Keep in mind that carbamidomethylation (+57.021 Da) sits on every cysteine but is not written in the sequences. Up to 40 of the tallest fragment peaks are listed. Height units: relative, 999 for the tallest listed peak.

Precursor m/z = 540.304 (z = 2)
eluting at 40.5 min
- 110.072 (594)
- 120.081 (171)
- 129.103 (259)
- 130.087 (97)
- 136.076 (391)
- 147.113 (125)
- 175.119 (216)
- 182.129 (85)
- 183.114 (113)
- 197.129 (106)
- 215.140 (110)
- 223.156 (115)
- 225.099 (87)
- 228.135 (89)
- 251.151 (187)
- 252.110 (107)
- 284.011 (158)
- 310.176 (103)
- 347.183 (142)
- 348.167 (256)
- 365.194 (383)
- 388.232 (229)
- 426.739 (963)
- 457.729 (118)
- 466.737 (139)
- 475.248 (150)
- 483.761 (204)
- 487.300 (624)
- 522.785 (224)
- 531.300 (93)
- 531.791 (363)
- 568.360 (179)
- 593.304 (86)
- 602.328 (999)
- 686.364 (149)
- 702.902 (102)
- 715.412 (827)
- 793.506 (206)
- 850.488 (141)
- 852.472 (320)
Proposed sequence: LNHLDVGVGR
Confidence in the match: 0.99
Molecular formula: C46H78N16O14 | Theoretical neutral mass: 1078.5883 Da | Cleavages seen: 7 of 9 | Organism: Homo sapiens | Residues the ladder does not order: G7-G9
Explained peaks: H immonium at 110.07, y1 at 175.12, int HL-CO at 223.16, b2 at 228.14, int HL at 251.15, int NH at 252.11, b3-H2O at 347.18, b3-NH3 at 348.17, b3 at 365.19, y4 at 388.23, y8++ at 426.74, y9-NH3++ at 475.25, y9++ at 483.76, y5 at 487.30, parent-H2O++ at 531.30, parent-NH3++ at 531.79, b5 at 593.30, y6 at 602.33, y7 at 715.41, y8 at 852.47

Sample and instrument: The sample comes from Homo sapiens. The peptide ions were fragmented by HCD.